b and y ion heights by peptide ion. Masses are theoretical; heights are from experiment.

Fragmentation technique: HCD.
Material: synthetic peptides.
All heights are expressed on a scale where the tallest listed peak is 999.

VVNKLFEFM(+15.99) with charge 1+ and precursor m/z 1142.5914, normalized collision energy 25
199.144(37) (b2+)
313.122(64) (y2+)
313.187(98) (b3+)
441.282(357) (b4+)
554.366(782) (b5+)
589.233(94) (y4+)
701.434(744) (b6+)
702.317(97) (y5+)
830.477(999) (b7+)
944.455(265) (y7+)
977.545(965) (b8+)
1043.523(33) (y8+)

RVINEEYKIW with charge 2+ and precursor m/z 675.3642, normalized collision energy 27
205.097(147) (y1+)
318.181(228) (y2+)
369.261(17) (b3+)
371.198(25) (b6++)
446.276(50) (y3+)
516.777(54) (b8++)
573.319(999) (b9++)
609.340(23) (y4+)
612.346(67) (b5+)
741.389(360) (b6+)
904.452(674) (b7+)
1032.547(572) (b8+)
1145.631(45) (b9+)

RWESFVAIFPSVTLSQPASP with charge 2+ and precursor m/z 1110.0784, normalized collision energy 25
116.071(24) (y1+)
203.103(264) (y2+)
371.193(712) (y4+)
499.251(61) (y5+)
800.415(75) (y8+)
805.399(184) (b6+)
876.436(145) (b7+)
989.520(999) (b8+)
1083.568(192) (y11+)
1136.589(926) (b9+)
1230.636(199) (y12+)
1419.742(213) (b12+)
1520.790(93) (b13+)
1848.964(498) (b16+)

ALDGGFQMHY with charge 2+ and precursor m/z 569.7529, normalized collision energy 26
182.081(159) (y1+)
185.128(291) (b2+)
300.155(107) (b3+)
319.140(86) (y2+)
357.177(22) (b4+)
414.198(8) (b5+)
450.181(61) (y3+)
477.692(44) (y8++)
534.234(60) (y9++)
561.267(43) (b6+)
578.239(75) (y4+)
725.308(73) (y5+)
782.329(107) (y6+)
839.350(317) (y7+)
954.377(999) (y8+)
1067.462(10) (y9+)

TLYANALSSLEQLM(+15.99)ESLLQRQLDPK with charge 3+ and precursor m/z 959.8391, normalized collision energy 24
147.113(24) (y1+)
215.139(516) (b2+)
244.166(999) (y2+)
359.193(21) (y3+)
378.202(327) (b3+)
449.239(133) (b4+)
563.282(52) (b5+)
600.335(8) (y5+)
634.320(161) (b6+)
737.390(26) (y12++)
747.404(62) (b7+)
756.436(17) (y6+)
793.932(17) (y13++)
834.436(37) (b8+)
857.961(52) (y14++)
884.495(14) (y7+)
922.483(137) (y15++)
979.025(100) (y16++)
1022.541(268) (y17++)
1034.552(57) (b10+)
1066.057(681) (y18++)
1122.599(512) (y19++)
1158.117(244) (y20++)
1215.139(364) (y21++)
1250.657(310) (y22++)
1317.676(27) (b23++)
1332.189(302) (y23++)

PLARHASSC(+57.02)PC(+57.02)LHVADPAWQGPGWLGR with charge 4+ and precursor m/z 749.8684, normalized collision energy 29
175.119(34) (y1+)
211.144(11) (b2+)
232.140(86) (y2+)
323.693(9) (b6++)
343.193(238) (y6++)
345.224(135) (y3+)
371.703(97) (y7++)
435.733(37) (y8++)
438.282(15) (b4+)
490.740(28) (b9++)
496.571(40) (b13+++)
528.772(48) (y9++)
529.594(19) (b14+++)
531.304(66) (y4+)
539.267(12) (b10++)
553.273(10) (b15+++)
588.325(116) (y5+)
591.615(223) (b16+++)
612.817(9) (y11++)
619.282(26) (b11++)
623.966(69) (b17+++)
646.378(18) (b6+)
647.645(56) (b18+++)
675.824(35) (b12++)
685.378(429) (y6+)
709.672(35) (b19+++)
726.344(11) (y19+++)
742.399(999) (y7+)
744.353(221) (b13++)
752.358(15) (b20+++)
771.365(57) (b21+++)
793.888(161) (b14++)
820.442(12) (b8+)
829.406(123) (b15++)
870.458(274) (y8+)
886.920(655) (b16++)
935.446(85) (b17++)
970.965(921) (b18++)
980.473(31) (b9+)
1056.537(81) (y9+)
1064.004(198) (b19++)
1128.033(43) (b20++)
1156.544(51) (b21++)
1224.627(26) (y11+)
1350.641(37) (b12+)
1487.699(13) (b13+)
1772.832(11) (b16+)

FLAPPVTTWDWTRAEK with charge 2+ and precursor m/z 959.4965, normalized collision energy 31
147.113(43) (y1+)
261.160(91) (b2+)
332.197(23) (b3+)
745.375(156) (y12++)
790.421(115) (y6+)
793.902(999) (y13++)
829.420(63) (y14++)
1091.527(33) (y8+)
1192.575(44) (y9+)
1293.622(95) (y10+)
1392.691(28) (y11+)
1489.743(153) (y12+)
1586.796(100) (y13+)
1657.833(28) (y14+)

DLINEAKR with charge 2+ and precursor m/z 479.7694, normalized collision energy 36
175.119(230) (y1+)
229.118(348) (b2+)
303.214(31) (y2+)
309.172(75) (y5++)
342.202(18) (b3+)
365.714(88) (y6++)
374.251(203) (y3+)
422.256(25) (y7++)
503.294(193) (y4+)
617.337(999) (y5+)
730.421(594) (y6+)

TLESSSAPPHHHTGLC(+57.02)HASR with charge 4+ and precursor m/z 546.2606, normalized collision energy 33
175.119(31) (y1+)
215.139(345) (b2+)
235.627(17) (y4++)
262.151(33) (y2+)
315.642(13) (y5++)
333.188(34) (y3+)
344.182(36) (b3+)
438.207(61) (y11+++)
451.219(60) (y8++)
470.247(56) (y4+)
470.558(38) (y12+++)
502.909(440) (y13+++)
519.749(59) (y9++)
526.588(62) (y14+++)
555.599(19) (y15+++)
584.610(61) (y16+++)
588.278(143) (y10++)
613.620(92) (y17+++)
630.278(57) (y5+)
656.807(163) (y11++)
705.334(278) (y12++)
753.860(999) (y13++)
789.379(142) (y14++)
800.383(86) (y7+)
832.895(134) (y15++)
876.411(166) (y16++)
901.431(96) (y8+)
919.927(40) (y17++)
1038.490(113) (y9+)
1175.549(48) (y10+)

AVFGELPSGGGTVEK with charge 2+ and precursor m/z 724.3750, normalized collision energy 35
147.113(41) (y1+)
171.113(161) (b2+)
276.155(33) (y2+)
318.181(30) (b3+)
375.203(38) (b4+)
416.214(63) (y9++)
472.756(7) (y10++)
504.245(50) (b5+)
533.293(39) (y5+)
590.314(52) (y6+)
639.322(7) (y13++)
647.336(151) (y7+)
734.368(131) (y8+)
831.421(999) (y9+)
944.505(140) (y10+)
1073.547(18) (y11+)
1130.569(107) (y12+)
1277.637(44) (y13+)

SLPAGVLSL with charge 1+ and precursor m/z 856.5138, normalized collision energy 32
201.123(268) (b2+)
219.134(175) (y2+)
298.176(129) (b3+)
332.218(103) (y3+)
369.213(57) (b4+)
426.235(367) (b5+)
488.308(41) (y5+)
525.303(745) (b6+)
638.387(215) (b7+)
656.398(999) (y7+)
725.419(34) (b8+)